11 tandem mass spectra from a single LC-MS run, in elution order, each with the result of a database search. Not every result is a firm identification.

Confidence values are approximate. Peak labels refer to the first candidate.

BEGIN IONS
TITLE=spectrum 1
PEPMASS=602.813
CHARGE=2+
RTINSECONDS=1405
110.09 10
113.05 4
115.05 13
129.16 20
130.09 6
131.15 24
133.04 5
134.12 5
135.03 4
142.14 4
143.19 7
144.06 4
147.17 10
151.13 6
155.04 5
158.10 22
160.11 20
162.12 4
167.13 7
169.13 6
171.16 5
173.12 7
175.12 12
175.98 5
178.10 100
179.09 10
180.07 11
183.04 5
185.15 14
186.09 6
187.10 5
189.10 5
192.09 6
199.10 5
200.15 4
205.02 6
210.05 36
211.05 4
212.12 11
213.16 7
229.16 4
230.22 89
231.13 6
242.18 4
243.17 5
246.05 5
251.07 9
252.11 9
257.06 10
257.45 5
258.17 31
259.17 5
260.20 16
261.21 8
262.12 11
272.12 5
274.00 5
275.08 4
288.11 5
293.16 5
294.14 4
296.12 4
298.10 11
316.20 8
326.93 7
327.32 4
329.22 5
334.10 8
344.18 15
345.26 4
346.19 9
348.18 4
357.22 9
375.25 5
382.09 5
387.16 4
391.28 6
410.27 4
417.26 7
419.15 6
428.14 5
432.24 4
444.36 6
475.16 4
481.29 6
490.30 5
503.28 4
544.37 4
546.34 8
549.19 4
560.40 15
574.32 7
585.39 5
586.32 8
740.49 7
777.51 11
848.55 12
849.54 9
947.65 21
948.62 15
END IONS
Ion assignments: 147.17 = y1 +K | 346.19 = y3 +AQ | 417.26 = y4 +A | 546.34 = y5 +E | 777.51 = y8 +GSS | 848.55 = y9 +A | 947.65 = y10 +V | 258.17 = b2 +[+57.0215]-TV | 357.22 = b3 +V | 129.16 = y1-H2O | 410.27 = b4-H2O | 131.15 = a1 | 230.22 = a2 | 948.62 = y10 isotope
Leading candidate: [+57.0215]-TVVAGSSEAAQK
Probability correct: 40%

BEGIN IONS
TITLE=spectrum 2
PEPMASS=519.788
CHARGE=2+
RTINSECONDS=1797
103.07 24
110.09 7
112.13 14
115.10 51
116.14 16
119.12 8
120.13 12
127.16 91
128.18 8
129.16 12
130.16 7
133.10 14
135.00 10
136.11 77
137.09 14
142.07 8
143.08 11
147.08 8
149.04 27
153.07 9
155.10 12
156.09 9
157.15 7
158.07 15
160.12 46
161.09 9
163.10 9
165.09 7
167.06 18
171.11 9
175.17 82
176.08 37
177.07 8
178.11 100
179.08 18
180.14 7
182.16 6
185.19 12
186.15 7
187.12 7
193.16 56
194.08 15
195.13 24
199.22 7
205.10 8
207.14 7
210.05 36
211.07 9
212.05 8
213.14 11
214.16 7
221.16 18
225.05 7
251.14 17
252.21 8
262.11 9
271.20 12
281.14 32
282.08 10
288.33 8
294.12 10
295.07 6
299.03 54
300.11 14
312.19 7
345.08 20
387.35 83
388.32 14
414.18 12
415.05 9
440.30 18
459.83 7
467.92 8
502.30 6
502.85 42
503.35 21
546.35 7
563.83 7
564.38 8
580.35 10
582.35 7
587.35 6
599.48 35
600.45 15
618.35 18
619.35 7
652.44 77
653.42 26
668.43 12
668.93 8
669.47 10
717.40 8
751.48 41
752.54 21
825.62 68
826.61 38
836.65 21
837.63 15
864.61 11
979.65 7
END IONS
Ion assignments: 175.17 = y1 +R | 288.33 = y2 +L | 387.35 = y3 +V | 502.30 = y4 +D | 599.48 = y5 +P | 825.62 = y7 +PE | 440.30 = b3 +[+57.0215]-RPE | 652.44 = b5 +PD | 751.48 = b6 +V | 864.61 = b7 +L | 582.35 = y5-NH3 | 388.32 = y3 isotope | 600.45 = y5 isotope | 653.42 = b5 isotope | 752.54 = b6 isotope | 826.61 = y7 isotope
Leading candidate: [+57.0215]-RPEPDVLR
Probability correct: 75%

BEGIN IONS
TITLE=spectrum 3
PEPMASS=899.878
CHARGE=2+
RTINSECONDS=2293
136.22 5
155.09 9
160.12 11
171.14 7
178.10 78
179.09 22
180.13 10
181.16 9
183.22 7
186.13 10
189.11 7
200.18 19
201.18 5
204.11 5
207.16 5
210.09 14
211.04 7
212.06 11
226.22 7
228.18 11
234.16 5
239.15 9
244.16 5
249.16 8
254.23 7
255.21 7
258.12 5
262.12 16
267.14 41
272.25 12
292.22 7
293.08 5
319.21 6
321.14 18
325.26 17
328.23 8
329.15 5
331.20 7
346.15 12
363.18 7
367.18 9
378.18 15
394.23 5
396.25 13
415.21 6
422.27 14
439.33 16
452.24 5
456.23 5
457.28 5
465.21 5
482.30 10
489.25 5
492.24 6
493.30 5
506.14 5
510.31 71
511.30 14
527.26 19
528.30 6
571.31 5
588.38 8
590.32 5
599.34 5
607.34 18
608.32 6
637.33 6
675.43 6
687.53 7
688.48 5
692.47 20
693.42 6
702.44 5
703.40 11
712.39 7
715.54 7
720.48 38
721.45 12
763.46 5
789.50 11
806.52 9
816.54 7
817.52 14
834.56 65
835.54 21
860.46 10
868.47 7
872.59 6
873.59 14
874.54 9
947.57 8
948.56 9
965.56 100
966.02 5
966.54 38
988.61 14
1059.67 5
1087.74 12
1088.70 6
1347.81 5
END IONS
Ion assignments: 207.16 = y2 +TS | 367.18 = y3 +C[+57.0215] | 527.26 = y4 +C[+57.0215] | 712.39 = y6 +GQ | 868.47 = y8 +GV | 965.56 = y9 +P | 267.14 = b2 +HE | 396.25 = b3 +E | 510.31 = b4 +N | 607.34 = b5 +P | 720.48 = b6 +I | 834.56 = b7 +N | 988.61 = b9 +PG | 1087.74 = b10 +V | 189.11 = y2-H2O | 637.33 = y5-H2O | 947.57 = y9-H2O | 249.16 = b2-H2O | 378.18 = b3-H2O | 492.24 = b4-H2O | 590.32 = b5-NH3 | 702.44 = b6-H2O | 703.40 = b6-NH3 | 816.54 = b7-H2O | 817.52 = b7-NH3 | 239.15 = a2 | 482.30 = a4 | 692.47 = a6 | 806.52 = a7 | 1059.67 = a10 | 511.30 = b4 isotope | 528.30 = y4 isotope | 608.32 = b5 isotope | 721.45 = b6 isotope | 835.54 = b7 isotope | 1088.70 = b10 isotope
Leading candidate: HEENPINPGVGQC[+57.0215]C[+57.0215]TS
Probability correct: 99%
Matched intensity: 50%

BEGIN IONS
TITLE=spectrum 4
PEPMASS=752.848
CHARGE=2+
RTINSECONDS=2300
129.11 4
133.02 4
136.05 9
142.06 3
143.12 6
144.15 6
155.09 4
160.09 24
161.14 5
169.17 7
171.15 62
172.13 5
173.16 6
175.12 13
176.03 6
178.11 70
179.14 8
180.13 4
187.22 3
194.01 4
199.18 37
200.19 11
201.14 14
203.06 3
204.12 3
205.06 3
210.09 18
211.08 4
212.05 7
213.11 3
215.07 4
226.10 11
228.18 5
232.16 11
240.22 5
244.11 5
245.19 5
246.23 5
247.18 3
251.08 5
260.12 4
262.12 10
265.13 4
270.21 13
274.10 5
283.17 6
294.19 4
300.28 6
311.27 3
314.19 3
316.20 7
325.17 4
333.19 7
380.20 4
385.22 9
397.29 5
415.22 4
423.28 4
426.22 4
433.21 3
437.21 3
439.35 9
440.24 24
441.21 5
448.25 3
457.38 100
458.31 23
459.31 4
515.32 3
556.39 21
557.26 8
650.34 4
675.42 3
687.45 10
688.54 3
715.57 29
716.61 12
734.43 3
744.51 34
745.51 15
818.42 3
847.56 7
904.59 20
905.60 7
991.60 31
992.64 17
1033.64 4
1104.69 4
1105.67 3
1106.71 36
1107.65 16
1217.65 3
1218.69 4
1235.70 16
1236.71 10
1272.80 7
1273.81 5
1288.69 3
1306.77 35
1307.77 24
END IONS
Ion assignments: 175.12 = y1 +R | 232.16 = y2 +G | 457.38 = y4 +PQ | 556.39 = y5 +V | 687.45 = y6 +M | 744.51 = y7 +G | 904.59 = y8 +C[+57.0215] | 991.60 = y9 +S | 1106.71 = y10 +D | 1235.70 = y11 +E | 1306.77 = y12 +A | 199.18 = b2 +VV | 270.21 = b3 +A | 818.42 = b8 | 439.35 = y4-H2O | 440.24 = y4-NH3 | 1217.65 = y11-H2O | 1218.69 = y11-NH3 | 1288.69 = y12-H2O | 171.15 = a2 | 441.21 = y4-NH3 isotope | 458.31 = y4 isotope | 557.26 = y5 isotope | 688.54 = y6 isotope | 745.51 = y7 isotope | 905.60 = y8 isotope | 992.64 = y9 isotope | 1107.65 = y10 isotope | 1236.71 = y11 isotope | 1307.77 = y12 isotope
Leading candidate: VVAEDSC[+57.0215]GMVPQGR
Probability correct: 99%
Matched intensity: 56%

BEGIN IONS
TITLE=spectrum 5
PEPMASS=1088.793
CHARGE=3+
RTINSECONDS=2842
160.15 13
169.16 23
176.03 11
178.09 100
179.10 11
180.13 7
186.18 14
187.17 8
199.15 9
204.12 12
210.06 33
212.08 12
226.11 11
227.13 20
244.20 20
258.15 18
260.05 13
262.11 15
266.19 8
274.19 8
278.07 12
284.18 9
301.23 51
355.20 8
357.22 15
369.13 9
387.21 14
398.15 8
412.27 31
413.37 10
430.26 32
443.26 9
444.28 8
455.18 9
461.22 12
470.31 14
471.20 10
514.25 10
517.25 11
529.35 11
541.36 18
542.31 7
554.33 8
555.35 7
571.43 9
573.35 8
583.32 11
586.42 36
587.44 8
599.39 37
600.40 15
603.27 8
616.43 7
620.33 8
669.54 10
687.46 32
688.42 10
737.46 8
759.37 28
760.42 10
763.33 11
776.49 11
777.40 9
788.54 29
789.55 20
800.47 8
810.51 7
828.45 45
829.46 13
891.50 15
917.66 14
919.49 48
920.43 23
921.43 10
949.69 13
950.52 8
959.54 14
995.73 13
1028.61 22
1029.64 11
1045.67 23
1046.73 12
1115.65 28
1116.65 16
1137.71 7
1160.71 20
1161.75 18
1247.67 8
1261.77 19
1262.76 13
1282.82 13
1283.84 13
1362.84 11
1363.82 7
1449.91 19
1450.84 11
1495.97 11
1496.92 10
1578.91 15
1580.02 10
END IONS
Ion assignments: 244.20 = y2 +PK | 301.23 = y3 +G | 430.26 = y4 +E | 529.35 = y5 +V | 586.42 = y6 +G | 687.46 = y7 +T | 788.54 = y8 +T | 917.66 = y9 +E | 1045.67 = y10 +Q | 1160.71 = y11 +D | 1261.77 = y12 +T | 1362.84 = y13 +T | 1449.91 = y14 +S | 1578.91 = y15 +E | 995.73 = y19++ | 355.20 = b3 +[+57.0215]-VPT | 470.31 = b4 +D | 599.39 = b5 +E | 759.37 = b6 +C[+57.0215] | 919.49 = b7 +C[+57.0215] | 1115.65 = b9 +PV | 1028.61 = y10-NH3 | 571.43 = a5 | 1247.67 = a10 | 587.44 = y6 isotope | 600.40 = b5 isotope | 688.42 = y7 isotope | 760.42 = b6 isotope | 920.43 = b7 isotope | 1029.64 = y10-NH3 isotope | 1046.73 = y10 isotope | 1116.65 = b9 isotope | 1161.75 = y11 isotope | 1262.76 = y12 isotope | 1363.82 = y13 isotope | 1450.84 = y14 isotope | 1580.02 = y15 isotope
Leading candidate: [+57.0215]-VPTDEC[+57.0215]C[+57.0215]PVC[+57.0215]PEGQESTTDQETTGVEGPK
Probability correct: 75%

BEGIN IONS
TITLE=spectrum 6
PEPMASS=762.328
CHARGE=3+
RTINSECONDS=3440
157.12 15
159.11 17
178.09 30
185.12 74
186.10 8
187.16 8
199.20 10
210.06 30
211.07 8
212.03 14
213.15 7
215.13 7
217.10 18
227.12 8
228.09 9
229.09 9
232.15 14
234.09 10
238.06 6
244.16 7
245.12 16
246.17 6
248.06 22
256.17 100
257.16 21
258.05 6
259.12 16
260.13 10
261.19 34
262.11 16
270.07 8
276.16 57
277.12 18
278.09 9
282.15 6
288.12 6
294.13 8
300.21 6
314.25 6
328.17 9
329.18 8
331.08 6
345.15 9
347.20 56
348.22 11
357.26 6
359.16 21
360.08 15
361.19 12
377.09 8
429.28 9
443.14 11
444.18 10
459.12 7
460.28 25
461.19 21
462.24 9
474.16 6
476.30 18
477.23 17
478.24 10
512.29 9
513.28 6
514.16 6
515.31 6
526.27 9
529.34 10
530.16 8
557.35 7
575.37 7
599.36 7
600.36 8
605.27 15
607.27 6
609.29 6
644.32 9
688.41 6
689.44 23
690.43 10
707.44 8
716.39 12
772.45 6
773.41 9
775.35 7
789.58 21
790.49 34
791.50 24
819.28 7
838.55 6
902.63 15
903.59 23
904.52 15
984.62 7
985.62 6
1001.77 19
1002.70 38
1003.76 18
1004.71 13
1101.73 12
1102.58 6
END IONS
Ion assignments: 261.19 = y2 +NK | 476.30 = y4 +TN | 605.27 = y5 +E | 276.16 = b2 +DC[+57.0215] | 347.20 = b3 +A | 460.28 = b4 +L | 575.37 = b5 +D | 819.28 = b7 +ED | 790.49 = b13++ | 244.16 = y2-NH3 | 357.26 = y3-H2O | 688.41 = y6-H2O | 557.35 = b5-H2O | 248.06 = a2
Leading candidate: DC[+57.0215]ALDEDTC[+57.0215]VVIM[+57.0215]TETNNK
Probability correct: 50%
Competing matches: DC[+57.0215]ALDE[+57.0215]DTC[+57.0215]VVIMTETNNK, 10%; DC[+57.0215]ALDED[+57.0215]TC[+57.0215]VVIMTETNNK, 10%
These differ only in where the modification sits.

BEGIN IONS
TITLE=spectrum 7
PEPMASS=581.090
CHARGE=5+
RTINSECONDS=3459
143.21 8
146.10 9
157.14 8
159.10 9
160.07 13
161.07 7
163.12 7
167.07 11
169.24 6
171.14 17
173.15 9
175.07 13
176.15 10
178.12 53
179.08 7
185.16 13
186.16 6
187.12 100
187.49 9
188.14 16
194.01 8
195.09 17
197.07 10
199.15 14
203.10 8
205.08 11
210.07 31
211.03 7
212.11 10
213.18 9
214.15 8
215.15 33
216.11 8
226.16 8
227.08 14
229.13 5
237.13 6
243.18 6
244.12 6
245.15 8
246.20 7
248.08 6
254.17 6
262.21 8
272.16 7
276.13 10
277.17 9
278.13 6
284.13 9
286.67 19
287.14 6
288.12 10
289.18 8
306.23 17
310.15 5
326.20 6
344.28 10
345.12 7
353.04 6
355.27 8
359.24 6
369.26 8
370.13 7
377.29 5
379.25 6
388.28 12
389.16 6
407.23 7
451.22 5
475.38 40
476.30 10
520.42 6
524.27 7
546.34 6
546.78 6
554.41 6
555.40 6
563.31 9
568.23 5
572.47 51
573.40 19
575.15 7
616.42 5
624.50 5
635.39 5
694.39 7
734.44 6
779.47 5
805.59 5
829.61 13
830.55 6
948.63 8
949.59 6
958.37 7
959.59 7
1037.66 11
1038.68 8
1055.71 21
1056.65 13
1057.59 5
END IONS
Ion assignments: 175.07 = y1 +R | 388.28 = y3 +VN | 475.38 = y4 +S | 572.47 = y5 +P | 829.61 = y8 +GLS | 1055.71 = y10 +PE | 215.15 = b2 +TL | 344.28 = b3 +E | 157.14 = y1-H2O | 554.41 = y5-H2O | 187.12 = a2 | 476.30 = y4 isotope | 573.40 = y5 isotope | 830.55 = y8 isotope | 1056.65 = y10 isotope
Leading candidate: TLELGHC[+57.0215]IIHAENDDKPEGLSPSVNR
Probability correct: 99%
Matched intensity: 32%

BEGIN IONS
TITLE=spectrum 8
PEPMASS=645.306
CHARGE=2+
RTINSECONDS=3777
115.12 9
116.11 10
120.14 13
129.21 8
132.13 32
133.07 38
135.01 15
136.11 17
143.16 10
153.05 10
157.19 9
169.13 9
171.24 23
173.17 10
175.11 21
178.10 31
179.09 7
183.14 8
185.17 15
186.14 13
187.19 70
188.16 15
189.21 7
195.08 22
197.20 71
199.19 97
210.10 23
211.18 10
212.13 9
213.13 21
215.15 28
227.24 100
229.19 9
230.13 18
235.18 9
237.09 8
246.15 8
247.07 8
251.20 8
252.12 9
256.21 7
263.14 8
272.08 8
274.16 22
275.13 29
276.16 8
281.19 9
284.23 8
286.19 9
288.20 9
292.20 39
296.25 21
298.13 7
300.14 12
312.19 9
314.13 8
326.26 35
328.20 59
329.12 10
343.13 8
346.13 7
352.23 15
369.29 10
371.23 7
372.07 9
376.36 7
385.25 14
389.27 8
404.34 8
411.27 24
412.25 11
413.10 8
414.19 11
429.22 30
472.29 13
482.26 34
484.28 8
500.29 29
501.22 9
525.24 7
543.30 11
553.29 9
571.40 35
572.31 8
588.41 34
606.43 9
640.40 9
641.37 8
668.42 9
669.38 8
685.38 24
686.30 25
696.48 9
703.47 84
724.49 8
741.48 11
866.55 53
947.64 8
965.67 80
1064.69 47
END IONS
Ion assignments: 132.13 = y1 +I | 292.20 = y2 +C[+57.0215] | 215.15 = b2 +LT | 314.13 = b3 +V | 411.27 = b4 +P | 274.16 = y2-H2O | 389.27 = y3-NH3 | 197.20 = b2-H2O | 296.25 = b3-H2O | 187.19 = a2 | 286.19 = a3
Leading candidate: LTVPDDTAANC[+57.0215]I
Probability correct: 40%
Competing matches: LTVPDDTAANC[+57.0215]L, 40%
The sequence fits with Ile and with Leu.

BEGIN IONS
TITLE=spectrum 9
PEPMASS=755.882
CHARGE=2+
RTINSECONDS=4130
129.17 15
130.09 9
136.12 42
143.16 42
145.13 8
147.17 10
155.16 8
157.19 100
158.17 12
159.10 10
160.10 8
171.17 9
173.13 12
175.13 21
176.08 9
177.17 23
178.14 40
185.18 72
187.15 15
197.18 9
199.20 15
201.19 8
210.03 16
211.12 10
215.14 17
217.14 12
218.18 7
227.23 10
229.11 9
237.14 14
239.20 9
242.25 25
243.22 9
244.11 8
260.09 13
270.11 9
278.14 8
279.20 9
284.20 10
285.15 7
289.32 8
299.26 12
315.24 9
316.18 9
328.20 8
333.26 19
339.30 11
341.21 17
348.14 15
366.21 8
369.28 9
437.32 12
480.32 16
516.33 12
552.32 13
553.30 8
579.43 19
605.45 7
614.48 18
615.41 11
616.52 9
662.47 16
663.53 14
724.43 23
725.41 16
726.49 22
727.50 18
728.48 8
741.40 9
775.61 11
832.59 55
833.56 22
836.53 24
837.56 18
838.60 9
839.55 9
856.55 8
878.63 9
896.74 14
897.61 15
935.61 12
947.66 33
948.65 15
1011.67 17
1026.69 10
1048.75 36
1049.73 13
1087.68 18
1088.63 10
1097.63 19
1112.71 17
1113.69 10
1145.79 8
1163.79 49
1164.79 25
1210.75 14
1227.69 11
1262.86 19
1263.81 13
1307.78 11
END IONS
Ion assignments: 175.13 = y1 +R | 333.26 = y3 +GT | 480.32 = y4 +F | 579.43 = y5 +V | 726.49 = y6 +M[+15.9949] | 839.55 = y7 +I | 1011.67 = y9 +N[+0.9840]G | 1112.71 = y10 +T | 1227.69 = y11 +D | 614.48 = y11++ | 185.18 = b2 +AI | 284.20 = b3 +V | 615.41 = b6 +DTN[+0.9840] | 315.24 = y3-H2O | 605.45 = y11-H2O++ | 157.19 = a2 or y1-H2O | 1113.69 = y10 isotope
Leading candidate: AIVDTN[+0.9840]GIM[+15.9949]VFGTR
Probability correct: 98%
Matched intensity: 24%

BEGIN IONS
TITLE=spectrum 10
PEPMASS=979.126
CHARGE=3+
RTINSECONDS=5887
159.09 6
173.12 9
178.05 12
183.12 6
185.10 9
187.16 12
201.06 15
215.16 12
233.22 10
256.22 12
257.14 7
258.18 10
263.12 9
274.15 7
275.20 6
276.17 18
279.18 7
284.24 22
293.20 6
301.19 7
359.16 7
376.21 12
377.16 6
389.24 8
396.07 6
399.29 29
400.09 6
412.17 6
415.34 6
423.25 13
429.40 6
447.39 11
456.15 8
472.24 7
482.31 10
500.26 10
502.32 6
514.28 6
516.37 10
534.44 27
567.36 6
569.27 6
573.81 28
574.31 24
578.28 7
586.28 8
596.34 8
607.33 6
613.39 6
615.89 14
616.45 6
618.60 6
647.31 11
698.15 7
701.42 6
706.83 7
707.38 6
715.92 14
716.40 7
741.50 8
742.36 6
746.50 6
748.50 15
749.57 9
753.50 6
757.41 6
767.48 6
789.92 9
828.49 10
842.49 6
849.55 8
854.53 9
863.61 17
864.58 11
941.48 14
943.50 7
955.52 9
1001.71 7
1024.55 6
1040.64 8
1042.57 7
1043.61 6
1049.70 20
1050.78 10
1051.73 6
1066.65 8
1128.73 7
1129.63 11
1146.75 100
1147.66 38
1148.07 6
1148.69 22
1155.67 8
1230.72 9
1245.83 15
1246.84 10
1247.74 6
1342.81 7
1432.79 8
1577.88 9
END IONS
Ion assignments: 376.21 = y3 +TQK | 447.39 = y4 +A | 534.44 = y5 +S | 647.31 = y6 +L | 748.50 = y7 +T | 863.61 = y8 +D | 1049.70 = y9 +W | 1146.75 = y10 +P | 1245.83 = y11 +V | 753.50 = y13++ +FI | 1432.79 = y25++ | 201.06 = b2 +AE | 258.18 = b3 +G | 828.49 = b8 | 941.48 = b9 +I | 1042.57 = b10 +T | 1155.67 = b11 +L | 715.92 = b13++ +C[+57.0215]D | 1577.88 = b14 +F | 429.40 = y4-H2O | 1128.73 = y10-H2O | 1129.63 = y10-NH3 | 183.12 = b2-H2O | 412.17 = b5-H2O | 1024.55 = b10-H2O | 173.12 = a2 | 516.37 = y5-H2O or a6 | 159.09 = imm(W) | 749.57 = y7 isotope | 864.58 = y8 isotope | 1050.78 = y9 isotope | 1147.66 = y10 isotope | 1246.84 = y11 isotope
Leading candidate: AEGN[+0.9840]GNM[+15.9949]HITLC[+57.0215]DFIVPWDTLSATQK
Probability correct: 80%
Competing matches: AEGNGN[+0.9840]M[+15.9949]HITLC[+57.0215]DFIVPWDTLSATQK, 15%
These differ only in where the modification sits.

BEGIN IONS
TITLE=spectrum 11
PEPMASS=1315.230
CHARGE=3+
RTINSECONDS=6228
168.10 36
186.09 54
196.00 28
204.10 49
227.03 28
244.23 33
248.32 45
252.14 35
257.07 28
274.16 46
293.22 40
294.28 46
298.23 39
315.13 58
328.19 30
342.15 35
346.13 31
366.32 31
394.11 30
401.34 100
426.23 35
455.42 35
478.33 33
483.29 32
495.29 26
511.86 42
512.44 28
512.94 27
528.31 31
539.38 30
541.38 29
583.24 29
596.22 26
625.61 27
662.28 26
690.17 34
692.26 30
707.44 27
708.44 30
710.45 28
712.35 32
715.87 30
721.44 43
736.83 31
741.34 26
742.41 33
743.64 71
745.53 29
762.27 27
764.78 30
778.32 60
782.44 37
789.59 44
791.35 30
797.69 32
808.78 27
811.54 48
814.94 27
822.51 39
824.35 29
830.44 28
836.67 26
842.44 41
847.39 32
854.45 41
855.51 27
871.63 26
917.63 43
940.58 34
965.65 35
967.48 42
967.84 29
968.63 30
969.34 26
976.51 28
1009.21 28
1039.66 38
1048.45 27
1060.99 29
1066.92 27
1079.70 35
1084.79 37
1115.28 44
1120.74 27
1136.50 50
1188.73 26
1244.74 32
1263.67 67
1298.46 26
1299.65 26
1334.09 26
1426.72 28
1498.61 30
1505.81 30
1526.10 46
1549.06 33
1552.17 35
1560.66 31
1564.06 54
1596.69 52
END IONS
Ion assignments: -
Leading candidate: not identified

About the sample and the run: Cleaved with trypsin. The data were collected using HCD fragmentation. Expect fragment mass errors of up to 0.5 m/z.